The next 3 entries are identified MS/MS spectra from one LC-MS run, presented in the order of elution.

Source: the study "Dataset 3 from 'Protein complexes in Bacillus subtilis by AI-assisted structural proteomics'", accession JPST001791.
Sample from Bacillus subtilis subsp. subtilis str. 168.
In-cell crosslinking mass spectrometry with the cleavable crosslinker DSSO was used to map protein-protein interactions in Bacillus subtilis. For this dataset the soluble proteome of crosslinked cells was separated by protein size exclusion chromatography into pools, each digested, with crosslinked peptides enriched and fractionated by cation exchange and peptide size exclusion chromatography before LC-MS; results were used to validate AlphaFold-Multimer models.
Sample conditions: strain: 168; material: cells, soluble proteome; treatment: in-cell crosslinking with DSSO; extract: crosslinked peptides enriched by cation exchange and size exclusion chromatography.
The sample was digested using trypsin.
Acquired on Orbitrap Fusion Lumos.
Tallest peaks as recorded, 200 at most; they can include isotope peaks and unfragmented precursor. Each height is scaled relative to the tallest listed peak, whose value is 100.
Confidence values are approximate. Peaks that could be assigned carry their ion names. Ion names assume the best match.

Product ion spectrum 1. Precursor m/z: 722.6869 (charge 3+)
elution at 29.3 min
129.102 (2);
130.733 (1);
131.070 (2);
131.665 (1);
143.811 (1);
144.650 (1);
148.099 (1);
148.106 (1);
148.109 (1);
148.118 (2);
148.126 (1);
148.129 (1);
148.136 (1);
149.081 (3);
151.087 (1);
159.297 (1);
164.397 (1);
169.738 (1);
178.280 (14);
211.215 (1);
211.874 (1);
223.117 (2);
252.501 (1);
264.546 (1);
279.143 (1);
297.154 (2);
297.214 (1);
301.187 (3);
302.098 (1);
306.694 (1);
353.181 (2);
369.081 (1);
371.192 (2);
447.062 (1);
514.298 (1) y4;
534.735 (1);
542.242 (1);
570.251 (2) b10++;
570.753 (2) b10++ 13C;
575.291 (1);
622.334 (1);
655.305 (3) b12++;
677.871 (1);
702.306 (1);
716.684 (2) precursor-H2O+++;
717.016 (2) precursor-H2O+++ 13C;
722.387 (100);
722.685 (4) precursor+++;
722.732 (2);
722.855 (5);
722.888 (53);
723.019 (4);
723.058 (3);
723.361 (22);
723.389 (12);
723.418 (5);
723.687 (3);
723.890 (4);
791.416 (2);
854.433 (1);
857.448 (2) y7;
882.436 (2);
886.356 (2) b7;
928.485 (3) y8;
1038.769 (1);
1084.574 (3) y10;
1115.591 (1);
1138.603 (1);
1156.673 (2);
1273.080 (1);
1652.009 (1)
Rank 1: AC[+71.0371]HLDTC[+71.0371]PVGVATQNPELR
Confidence in the match: probable, 90%
Organism: Bacillus subtilis

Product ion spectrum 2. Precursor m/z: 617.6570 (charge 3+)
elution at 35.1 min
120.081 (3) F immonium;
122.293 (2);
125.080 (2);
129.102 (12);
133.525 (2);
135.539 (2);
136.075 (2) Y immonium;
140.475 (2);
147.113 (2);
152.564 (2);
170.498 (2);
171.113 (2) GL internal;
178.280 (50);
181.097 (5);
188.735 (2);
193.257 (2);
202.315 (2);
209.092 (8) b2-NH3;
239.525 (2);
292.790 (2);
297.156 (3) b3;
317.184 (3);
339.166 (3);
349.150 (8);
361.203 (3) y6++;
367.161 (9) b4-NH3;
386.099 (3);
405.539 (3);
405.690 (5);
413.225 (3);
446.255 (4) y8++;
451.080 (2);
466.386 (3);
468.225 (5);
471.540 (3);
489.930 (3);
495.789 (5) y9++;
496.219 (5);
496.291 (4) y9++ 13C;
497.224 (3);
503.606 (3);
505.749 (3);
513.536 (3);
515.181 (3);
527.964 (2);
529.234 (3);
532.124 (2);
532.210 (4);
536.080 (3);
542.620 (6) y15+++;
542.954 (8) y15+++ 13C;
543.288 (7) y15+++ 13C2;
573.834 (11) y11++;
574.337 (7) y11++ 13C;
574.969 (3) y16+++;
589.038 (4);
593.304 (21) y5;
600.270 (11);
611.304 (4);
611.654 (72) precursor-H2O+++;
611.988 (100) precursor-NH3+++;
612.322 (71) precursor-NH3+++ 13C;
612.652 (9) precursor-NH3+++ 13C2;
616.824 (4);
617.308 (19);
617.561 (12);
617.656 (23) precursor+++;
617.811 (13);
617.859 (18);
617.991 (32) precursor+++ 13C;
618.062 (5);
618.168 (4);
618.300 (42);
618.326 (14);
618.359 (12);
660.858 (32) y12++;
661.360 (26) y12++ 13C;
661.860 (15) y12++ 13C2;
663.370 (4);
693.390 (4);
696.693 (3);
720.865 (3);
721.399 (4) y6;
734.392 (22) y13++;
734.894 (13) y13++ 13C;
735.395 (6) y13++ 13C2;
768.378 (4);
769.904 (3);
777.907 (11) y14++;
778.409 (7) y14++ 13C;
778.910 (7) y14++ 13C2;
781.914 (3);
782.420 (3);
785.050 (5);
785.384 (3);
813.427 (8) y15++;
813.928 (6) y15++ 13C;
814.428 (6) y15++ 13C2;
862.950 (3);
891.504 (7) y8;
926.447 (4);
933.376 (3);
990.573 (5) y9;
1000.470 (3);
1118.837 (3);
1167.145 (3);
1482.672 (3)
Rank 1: QPASFC[+71.0371]GVVGLKPTYGR
Confidence in the match: probable, 90%
Organism: Bacillus subtilis

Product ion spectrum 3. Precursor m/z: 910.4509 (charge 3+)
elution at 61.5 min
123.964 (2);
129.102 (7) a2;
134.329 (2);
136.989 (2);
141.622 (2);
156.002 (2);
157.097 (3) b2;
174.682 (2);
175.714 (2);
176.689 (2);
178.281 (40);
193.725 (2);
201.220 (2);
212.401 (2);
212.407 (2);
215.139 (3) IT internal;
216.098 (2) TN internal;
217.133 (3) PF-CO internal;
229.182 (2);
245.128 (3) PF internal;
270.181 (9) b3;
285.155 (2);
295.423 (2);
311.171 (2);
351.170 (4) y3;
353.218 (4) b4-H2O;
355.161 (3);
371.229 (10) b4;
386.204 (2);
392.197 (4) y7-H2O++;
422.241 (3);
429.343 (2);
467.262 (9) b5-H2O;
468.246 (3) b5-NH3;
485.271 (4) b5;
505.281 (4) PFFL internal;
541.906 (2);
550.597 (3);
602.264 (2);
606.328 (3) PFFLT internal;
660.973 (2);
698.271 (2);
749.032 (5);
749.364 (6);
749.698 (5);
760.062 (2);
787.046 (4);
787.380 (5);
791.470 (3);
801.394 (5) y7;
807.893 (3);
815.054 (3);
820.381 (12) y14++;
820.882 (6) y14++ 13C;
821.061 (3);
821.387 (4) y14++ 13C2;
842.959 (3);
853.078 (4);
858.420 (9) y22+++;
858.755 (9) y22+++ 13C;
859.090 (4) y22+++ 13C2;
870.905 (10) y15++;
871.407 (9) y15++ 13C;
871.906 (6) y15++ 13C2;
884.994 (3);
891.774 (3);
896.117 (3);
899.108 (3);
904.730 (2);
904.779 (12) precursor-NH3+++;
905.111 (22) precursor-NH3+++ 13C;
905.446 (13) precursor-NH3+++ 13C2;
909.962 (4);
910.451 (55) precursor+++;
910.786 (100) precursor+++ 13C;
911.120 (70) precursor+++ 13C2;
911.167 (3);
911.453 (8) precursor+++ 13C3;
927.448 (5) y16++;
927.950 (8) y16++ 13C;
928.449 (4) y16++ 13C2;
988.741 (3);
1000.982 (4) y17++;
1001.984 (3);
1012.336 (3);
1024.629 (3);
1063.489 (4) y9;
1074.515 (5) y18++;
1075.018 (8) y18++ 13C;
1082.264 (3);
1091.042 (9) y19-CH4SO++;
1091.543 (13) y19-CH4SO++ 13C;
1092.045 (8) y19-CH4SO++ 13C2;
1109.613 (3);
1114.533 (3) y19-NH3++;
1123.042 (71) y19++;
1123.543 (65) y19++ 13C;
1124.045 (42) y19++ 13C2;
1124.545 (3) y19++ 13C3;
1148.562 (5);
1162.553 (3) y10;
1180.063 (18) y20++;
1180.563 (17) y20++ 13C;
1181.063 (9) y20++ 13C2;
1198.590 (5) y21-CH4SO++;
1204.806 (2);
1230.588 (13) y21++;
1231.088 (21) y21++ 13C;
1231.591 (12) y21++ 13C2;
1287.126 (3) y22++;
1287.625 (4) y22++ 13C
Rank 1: GVITNPFFLTPDHQVFDAEHLM(ox)GK
Confidence in the match: confident, 99%
Formula: C125H185N31O36S
Calculated mass: 2728.3319 Da
Organism: Bacillus subtilis
Order not shown by the fragments: G1-V2, P11-Q14, F16-D17, A18-L21, M22-K24